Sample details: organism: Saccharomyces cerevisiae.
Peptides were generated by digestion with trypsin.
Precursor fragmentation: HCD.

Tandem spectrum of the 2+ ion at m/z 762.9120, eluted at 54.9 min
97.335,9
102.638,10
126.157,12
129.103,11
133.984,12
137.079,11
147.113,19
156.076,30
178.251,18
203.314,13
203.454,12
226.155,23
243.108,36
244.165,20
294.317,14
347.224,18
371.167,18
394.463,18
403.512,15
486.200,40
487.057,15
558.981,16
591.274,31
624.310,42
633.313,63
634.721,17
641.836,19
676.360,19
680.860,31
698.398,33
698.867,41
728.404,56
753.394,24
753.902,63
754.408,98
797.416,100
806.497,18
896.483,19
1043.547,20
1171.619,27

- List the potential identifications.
  KPQQFVPHSESIK
Assignment confidence: 0.99

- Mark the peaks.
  {"y1": 147.113, "y3": 347.224, "y7": 797.416, "y8": 896.483, "y9": 1043.547, "y10": 1171.619, "y12²⁺": 698.867, "b2": 226.155, "b6": 728.404, "b11²⁺": 633.313, "y1-H2O": 129.103, "y11-NH3²⁺": 641.836, "b11-H2O²⁺": 624.310, "b12-H2O²⁺": 680.860, "prec-H2O²⁺": 753.902, "prec-NH3²⁺": 754.408}

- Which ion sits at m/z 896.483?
  At m/z 896.483: y8, corresponding to the last 8 residues (VPHSESIK), charge 1+.

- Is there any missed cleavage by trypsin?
  It has none.

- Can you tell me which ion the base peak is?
  The ion y7 gives the peak at m/z 797.416; it corresponds to the last 7 residues (PHSESIK), charge 1+.